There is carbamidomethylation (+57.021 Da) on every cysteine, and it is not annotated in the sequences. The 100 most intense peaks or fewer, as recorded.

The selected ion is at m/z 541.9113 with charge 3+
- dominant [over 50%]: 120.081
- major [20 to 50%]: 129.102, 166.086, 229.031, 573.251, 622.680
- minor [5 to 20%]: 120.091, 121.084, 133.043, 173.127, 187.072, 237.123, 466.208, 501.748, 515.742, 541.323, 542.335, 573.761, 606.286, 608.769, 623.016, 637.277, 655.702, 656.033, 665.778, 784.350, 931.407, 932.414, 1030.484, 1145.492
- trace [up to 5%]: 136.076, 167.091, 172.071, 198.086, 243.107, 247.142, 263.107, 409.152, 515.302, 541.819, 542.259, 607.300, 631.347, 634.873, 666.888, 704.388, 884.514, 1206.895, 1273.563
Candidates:
1. KHDAATCFVDAGNAF | confident, 99%
Modifications: only the fixed ones; Precursor mass error: -1.6 ppm; Explained intensity: 58%; Observed mass: 1622.712 Da; Order not shown by the fragments: K1-C7
Annotated peaks:
y1+	166.086
y2+	237.123
b7+	784.350
b8+	931.407
b8++	466.208
b9+	1030.484
b9++	515.742
b10+	1145.492
b10++	573.251
b11++	608.769
b12+	1273.563
b12++	637.277
GN internal	172.071
DA internal	187.072
AGN internal	243.107
FV internal	247.142
TCF internal	409.152
imm F	120.081
imm C(cam)	133.043
imm F M+1	121.084
y1+ M+1	167.091
b8+ M+1	932.414

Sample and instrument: The biological source of the sample is Homo sapiens. Digestion enzyme: Lys-N. Run on Orbitrap Eclipse, fragmented with HCD.